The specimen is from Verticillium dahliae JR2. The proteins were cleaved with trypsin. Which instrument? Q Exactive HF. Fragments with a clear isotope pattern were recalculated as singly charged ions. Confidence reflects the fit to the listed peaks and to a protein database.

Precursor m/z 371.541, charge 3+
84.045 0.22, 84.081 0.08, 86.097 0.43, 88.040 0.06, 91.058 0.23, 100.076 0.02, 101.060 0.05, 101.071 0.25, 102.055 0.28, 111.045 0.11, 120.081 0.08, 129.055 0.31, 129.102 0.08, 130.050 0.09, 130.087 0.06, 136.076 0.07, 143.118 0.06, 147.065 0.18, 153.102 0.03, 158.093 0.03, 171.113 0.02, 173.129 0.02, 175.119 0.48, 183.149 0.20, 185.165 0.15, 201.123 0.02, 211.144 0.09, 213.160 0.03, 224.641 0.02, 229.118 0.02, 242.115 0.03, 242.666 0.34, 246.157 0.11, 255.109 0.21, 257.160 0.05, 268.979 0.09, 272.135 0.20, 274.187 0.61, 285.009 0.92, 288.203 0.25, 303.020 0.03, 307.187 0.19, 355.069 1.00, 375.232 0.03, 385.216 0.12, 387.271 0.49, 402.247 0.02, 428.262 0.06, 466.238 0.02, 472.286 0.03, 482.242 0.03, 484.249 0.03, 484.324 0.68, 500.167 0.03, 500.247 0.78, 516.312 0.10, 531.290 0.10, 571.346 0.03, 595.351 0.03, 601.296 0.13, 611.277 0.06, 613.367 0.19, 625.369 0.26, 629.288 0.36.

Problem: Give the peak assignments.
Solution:
  175.119 y1 +R
  274.187 y2 +V
  387.271 y3 +I
  484.324 y4 +P
  242.666 y4²⁺
  613.367 y5 +E
  307.187 y5²⁺
  272.135 b2 +DR
  385.216 b3 +L
  500.247 b4 +D
  629.288 b5 +E
  158.093 y1-NH3
  257.160 y2-NH3
  595.351 y5-H2O
  255.109 b2-NH3
  242.115 b4-NH3²⁺
  611.277 b5-H2O
  88.040 a1
  601.296 a5
  183.149 int PI-CO
  185.165 int IV-CO
  201.123 int LD-CO
  211.144 int PI
  213.160 int IV
  229.118 int LD
  84.045 Imm-E-H2O
  86.097 Imm-L/I
  102.055 Imm-E

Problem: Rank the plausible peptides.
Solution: DRLDEPIVR
Conf.: almost certain
Runners-up: none

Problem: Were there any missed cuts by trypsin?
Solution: The chain stayed uncut after R2, which makes 1.

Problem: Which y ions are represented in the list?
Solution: y1, y2, y3, y4 and y5.

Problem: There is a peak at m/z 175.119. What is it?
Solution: m/z 175.119 is y1: the last residue (R), charge 1+.